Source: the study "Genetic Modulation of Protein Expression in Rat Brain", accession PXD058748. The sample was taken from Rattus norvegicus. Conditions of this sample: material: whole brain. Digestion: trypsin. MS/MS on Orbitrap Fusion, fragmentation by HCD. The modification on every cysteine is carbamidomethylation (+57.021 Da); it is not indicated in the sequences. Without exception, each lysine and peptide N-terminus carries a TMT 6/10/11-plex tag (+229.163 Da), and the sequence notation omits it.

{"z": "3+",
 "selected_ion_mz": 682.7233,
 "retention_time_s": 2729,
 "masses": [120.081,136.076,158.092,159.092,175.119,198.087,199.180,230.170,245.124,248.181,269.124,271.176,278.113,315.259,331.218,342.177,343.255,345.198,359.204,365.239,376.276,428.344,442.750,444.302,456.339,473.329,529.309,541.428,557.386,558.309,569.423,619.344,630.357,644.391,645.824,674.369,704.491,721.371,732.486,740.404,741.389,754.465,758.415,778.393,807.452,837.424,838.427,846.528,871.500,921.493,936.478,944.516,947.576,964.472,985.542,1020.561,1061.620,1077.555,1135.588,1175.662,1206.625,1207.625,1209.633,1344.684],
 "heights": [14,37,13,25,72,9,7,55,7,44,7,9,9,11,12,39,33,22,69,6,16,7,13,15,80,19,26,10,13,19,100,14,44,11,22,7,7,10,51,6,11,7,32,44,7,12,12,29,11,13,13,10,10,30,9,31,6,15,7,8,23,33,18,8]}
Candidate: LLIYNTNNLQTGIPSR, high, 99%
Chemical formula: C88[13C]4H153N24[15N]O27; Precursor mass error: +0.4 ppm; Order not fixed by the main ion series: G12-I13, P14-S15
Assigned peaks:
b3 569.423
b2 456.339
y1 175.119
y3 359.204
whole tag 230.170
b4 732.486
y6 630.357
y3-NH3 342.177
immonium Y 136.076
b1 343.255
y7 758.415
b5 846.528
y5 529.309
y1-NH3 158.092
y7-NH3 741.389
a1 315.259
y8 871.500
b6 947.576
a3 541.428
y9 985.542
int. YN 278.113
b8 1175.662
y2-NH3 245.124
a4 704.491
a2 428.344
y7-H2O 740.404
b7 1061.620
Further peaks fit a co-eluting peptide: DVNYGWLIR, charge 2, m/z 682.88; its peaks: b3 558.309, y5 644.391, b4 721.371, b5 778.393, y6 807.452, y7 921.493, b6 964.472, y8 1020.561, b7 1077.555